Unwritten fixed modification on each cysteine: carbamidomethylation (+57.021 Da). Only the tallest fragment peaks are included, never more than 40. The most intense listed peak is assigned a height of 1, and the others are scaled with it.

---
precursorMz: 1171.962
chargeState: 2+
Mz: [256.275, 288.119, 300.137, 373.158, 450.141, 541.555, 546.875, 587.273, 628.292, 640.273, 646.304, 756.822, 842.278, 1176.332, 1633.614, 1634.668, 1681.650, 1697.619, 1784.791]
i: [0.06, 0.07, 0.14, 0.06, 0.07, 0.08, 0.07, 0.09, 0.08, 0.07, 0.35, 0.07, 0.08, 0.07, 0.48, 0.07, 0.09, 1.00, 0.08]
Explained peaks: y9 (842.278); y20 (1697.619); b6 (646.304); y20-CH4SO (1633.614); b6-H2O (628.292); internal MPA (300.137)
ID: SKMPAMPPGGGGMGGGMGGMGGM(ox)GME (confidence 15%); else SKMPAMPPGGGGMGGGMGGM(ox)GGMGME (confidence 15%); else SKMPAMPPGGGGMGGGMGGMGGMGM(ox)E (confidence 15%); else SKMPAMPPGGGGM(ox)GGGMGGMGGMGME (confidence 5%); else other (confidence 50%)
Too few site-determining ions to place the modification firmly.
Observed mass: 2341.909 Da

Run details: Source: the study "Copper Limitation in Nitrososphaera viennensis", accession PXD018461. Biological source: Nitrososphaera viennensis EN76. Peptides were produced with trypsin as the protease. Spectrometer: Q Exactive Plus. Charge deconvolution was applied to those fragments whose charge was readable.